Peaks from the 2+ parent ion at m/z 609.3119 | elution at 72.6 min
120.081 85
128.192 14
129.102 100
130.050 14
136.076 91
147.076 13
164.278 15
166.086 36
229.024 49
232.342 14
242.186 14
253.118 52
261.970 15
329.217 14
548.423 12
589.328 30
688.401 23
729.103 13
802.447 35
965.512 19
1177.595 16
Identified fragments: immonium F at 120.081 | immonium Y at 136.076 | y1+ at 166.086 | b2+ at 242.186 | y2+ at 253.118 | b3+ at 329.217 | b5+ at 589.328 | b6+ at 688.401 | b7+ at 802.447 | b8+ at 965.512
Candidates:
* KLSPYVNYSF: 0.99
Calculated mass: 1216.6128 Da
Cleavages seen: 7 of 9
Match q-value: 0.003
From protein: Neuronal cell adhesion molecule (NRCAM, Q92823)
Residues: 710-719
Protein's organism: Homo sapiens
Cleavage: one end was not made by the enzyme
Residues the ladder does not order: K1-L2, P4-Y5

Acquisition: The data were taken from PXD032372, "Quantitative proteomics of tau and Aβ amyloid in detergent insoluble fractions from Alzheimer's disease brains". Species: Homo sapiens. Protease used: Lys-N. MS/MS on Orbitrap Eclipse, fragmentation by HCD.